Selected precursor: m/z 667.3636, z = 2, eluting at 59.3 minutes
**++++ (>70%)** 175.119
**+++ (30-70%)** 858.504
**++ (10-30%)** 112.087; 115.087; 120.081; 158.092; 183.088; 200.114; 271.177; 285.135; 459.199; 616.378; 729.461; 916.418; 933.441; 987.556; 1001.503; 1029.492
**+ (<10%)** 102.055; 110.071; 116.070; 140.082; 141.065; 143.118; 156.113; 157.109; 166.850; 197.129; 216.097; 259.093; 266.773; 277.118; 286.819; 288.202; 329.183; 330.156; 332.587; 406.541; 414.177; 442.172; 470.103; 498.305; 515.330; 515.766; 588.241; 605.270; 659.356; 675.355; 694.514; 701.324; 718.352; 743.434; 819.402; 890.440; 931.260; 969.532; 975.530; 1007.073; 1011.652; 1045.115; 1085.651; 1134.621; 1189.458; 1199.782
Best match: [Carbamyl]-RFEELTNLIR (prob. 0.99)
Calculated mass: 1332.7150 Da; Precursor mass error: -1.8 ppm; Share of listed intensity explained: 67%; Cleavages seen: 9 of 9; Measured neutral mass: 1332.713 Da; Stretches of unproven order: none
Peaks accounted for: 102.055 immonium E; 112.087 immonium R-NH3; 120.081 immonium F; 157.109 y1-H2O; 158.092 y1-NH3; 175.119 y1; 200.114 b1; 216.097 internal-TN; 259.093 internal-EE; 271.177 y2-NH3; 277.118 internal-FE; 288.202 y2; 329.183 internal-LTN; 330.156 b2-NH3; 459.199 b3-NH3; 498.305 y4-NH3; 515.330 y4; 588.241 b4-NH3; 605.270 b4; 616.378 y5; 701.324 b5-NH3; 718.352 b5; 729.461 y6; 819.402 b6; 858.504 y7; 916.418 b7-NH3; 933.441 b7; 969.532 y8-H2O; 987.556 y8; 1029.492 b8-NH3; 1134.621 y9

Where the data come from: Organism(s): Homo sapiens. Experimental condition: clinical group: histologically normal; time: adult; material: monocytes; extract: basic reversed-phase peptide fractionation; method: basic reversed-phase fractionation, LTQ Orbitrap Velos; fraction: 17. Enzyme: trypsin. Which fragmentation method? HCD.